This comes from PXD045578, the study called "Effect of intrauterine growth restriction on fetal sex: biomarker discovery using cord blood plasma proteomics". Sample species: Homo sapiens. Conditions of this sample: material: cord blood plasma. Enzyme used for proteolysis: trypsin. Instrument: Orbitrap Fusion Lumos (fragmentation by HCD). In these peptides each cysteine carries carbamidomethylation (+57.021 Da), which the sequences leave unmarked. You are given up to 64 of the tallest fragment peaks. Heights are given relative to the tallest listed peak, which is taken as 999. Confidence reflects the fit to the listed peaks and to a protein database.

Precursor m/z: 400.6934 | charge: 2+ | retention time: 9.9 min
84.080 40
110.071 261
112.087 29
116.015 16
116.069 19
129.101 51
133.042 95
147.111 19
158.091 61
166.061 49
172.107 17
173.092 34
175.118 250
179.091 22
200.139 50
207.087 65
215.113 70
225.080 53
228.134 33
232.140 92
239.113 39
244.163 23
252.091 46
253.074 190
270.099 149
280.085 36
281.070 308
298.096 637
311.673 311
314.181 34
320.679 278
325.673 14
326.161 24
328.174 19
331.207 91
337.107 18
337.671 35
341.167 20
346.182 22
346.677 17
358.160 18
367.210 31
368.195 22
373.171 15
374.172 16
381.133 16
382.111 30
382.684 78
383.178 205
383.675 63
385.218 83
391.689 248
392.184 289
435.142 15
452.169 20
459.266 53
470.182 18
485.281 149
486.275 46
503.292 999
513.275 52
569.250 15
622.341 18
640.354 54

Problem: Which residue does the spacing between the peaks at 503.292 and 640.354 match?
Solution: That is a gap of 137.062, so it matches histidine (H) (residue mass 137.059).

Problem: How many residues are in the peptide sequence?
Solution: 7 residues in total.

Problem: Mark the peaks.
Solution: [(175.12, "y1 +R"), (232.14, "y2 +G"), (331.21, "y3 +V"), (503.29, "y5 +TA"), (640.35, "y6 +H"), (320.68, "y6^2"), (298.10, "b2 +CH"), (470.18, "b4 +TA"), (569.25, "b5 +V"), (158.09, "y1-NH3"), (215.11, "y2-NH3"), (314.18, "y3-NH3"), (385.22, "y4-NH3"), (485.28, "y5-H2O"), (622.34, "y6-H2O"), (311.67, "y6-H2O^2"), (280.09, "b2-H2O"), (381.13, "b3-H2O"), (452.17, "b4-H2O"), (133.04, "a1"), (270.10, "a2"), (391.69, "precursor-H2O^2"), (392.18, "precursor-NH3^2"), (173.09, "int. TA"), (228.13, "int. AVG"), (239.11, "int. HT"), (110.07, "immonium H"), (112.09, "immonium R-NH3")]

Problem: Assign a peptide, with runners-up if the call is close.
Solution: CHTAVGR
Assignment confidence: probable, 95%
Next best: none in contention

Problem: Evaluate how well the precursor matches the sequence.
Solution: Calculated m/z 400.6952 implies an error of -4.6 ppm.

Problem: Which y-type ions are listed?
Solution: y1, y2, y3, y5 and y6.

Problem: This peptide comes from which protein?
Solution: Serotransferrin (TF, P02787), residues 469 to 475.

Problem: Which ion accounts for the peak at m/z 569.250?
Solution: Ion: b5. m/z: 569.250. Corresponds to the first 5 residues (CHTAV), charge 1+.